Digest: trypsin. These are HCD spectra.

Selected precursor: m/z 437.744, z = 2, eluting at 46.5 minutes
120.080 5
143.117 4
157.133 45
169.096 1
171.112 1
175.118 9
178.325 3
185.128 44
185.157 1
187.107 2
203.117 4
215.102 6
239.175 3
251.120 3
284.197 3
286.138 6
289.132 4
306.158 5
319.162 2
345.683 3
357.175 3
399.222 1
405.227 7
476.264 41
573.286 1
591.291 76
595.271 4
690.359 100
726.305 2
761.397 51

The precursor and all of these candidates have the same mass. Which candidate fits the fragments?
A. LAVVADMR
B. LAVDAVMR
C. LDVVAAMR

B, i.e. LAVDAVMR.

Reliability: near certain
Interpreted peaks: 143.117 (AV-CO internal) | 157.133 (a2) | 171.112 (AV internal) | 175.118 (y1) | 185.128 (b2) | 187.107 (VD-CO internal) | 215.102 (VD internal) | 284.197 (b3) | 286.138 (AVD internal) | 289.132 (y2-NH3) | 306.158 (y2) | 345.683 (y6++) | 357.175 (AVDA internal) | 399.222 (b4) | 405.227 (y3) | 476.264 (y4) | 573.286 (y5-H2O) | 591.291 (y5) | 690.359 (y6) | 761.397 (y7)